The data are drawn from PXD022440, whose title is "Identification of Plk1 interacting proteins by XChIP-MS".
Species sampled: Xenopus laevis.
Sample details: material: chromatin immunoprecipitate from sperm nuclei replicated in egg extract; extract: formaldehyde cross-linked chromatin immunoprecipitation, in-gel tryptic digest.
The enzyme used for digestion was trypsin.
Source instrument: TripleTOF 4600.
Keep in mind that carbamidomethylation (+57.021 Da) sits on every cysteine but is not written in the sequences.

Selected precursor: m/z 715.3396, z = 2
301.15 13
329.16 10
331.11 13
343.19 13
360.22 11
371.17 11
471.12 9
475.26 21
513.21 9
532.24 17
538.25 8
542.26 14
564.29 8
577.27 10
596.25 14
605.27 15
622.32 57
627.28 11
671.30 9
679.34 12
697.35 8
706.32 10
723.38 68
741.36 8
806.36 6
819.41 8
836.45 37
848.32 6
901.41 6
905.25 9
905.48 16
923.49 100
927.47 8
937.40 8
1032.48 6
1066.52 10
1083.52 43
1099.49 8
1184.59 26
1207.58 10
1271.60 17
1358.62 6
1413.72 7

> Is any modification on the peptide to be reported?
No.

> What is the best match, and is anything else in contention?
1. ASSTCSLTFDNVK: 0.99

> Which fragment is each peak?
[(360.22, "y3 +NVK"), (622.32, "y5 +FD"), (723.38, "y6 +T"), (836.45, "y7 +L"), (923.49, "y8 +S"), (1083.52, "y9 +C"), (542.26, "y9^2"), (1271.60, "y11 +ST"), (1358.62, "y12 +S"), (343.19, "y3-NH3"), (819.41, "y7-NH3"), (905.48, "y8-H2O"), (671.30, "y12-NH3^2"), (937.40, "b9-H2O"), (706.32, "parent-H2O^2")]

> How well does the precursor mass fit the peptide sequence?
The m/z calculates to 715.3350, so the error is +6.4 ppm.